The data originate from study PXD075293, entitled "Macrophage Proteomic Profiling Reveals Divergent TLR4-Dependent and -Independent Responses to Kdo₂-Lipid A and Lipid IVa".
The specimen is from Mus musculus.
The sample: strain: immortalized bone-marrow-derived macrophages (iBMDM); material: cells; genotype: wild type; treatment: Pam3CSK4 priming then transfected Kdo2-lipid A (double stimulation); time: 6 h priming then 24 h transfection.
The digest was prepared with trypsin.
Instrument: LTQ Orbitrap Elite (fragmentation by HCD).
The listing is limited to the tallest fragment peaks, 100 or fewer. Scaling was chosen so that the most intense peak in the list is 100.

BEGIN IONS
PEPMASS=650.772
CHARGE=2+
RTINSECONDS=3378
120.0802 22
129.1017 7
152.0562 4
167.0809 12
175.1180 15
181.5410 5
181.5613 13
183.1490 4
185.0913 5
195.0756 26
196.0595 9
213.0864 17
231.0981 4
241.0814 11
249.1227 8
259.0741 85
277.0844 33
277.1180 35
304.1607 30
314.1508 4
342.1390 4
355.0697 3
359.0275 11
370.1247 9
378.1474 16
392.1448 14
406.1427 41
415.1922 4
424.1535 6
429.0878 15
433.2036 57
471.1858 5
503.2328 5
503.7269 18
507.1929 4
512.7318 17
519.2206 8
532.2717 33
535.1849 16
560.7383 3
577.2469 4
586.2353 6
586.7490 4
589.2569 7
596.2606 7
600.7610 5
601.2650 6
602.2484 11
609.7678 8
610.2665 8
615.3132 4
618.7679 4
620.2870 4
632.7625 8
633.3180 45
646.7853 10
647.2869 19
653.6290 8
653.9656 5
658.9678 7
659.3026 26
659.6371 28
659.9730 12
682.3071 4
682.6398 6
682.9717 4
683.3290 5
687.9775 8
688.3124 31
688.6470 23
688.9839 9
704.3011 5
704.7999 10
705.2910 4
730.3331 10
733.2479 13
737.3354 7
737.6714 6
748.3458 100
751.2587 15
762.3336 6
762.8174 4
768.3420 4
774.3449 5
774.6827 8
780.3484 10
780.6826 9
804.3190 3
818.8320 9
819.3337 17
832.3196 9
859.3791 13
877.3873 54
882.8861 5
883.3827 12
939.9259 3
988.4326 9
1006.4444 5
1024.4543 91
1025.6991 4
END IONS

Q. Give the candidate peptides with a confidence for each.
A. EM[Oxidation]FEDTVEER (prob. 99%)

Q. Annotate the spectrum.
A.
  175.1180 y1
  304.1607 y2
  433.2036 y3
  532.2717 y4
  633.3180 y5
  748.3458 y6
  877.3873 y7
  1024.4543 y8
  512.7318 y8^2+
  277.0844 b2
  424.1535 b3
  415.1922 y3-H2O
  615.3132 y5-H2O
  730.3331 y6-H2O
  859.3791 y7-H2O
  1006.4444 y8-H2O
  503.7269 y8-H2O^2+
  577.2469 y9-H2O^2+
  213.0864 b2-CH4SO
  259.0741 b2-H2O
  406.1427 b3-H2O
  535.1849 b4-H2O
  751.2587 b6-H2O
  618.7679 prec-CH4SO^2+
  249.1227 FE-CO internal
  277.1180 FE internal
  392.1448 FED internal
  120.0802 imm F

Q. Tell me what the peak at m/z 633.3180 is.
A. For m/z 633.3180, the assignment is y5: the last 5 residues (TVEER), charge 1+.

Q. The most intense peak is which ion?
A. Ion: y6. m/z: 748.3458. Corresponds to the last 6 residues (DTVEER), charge 1+.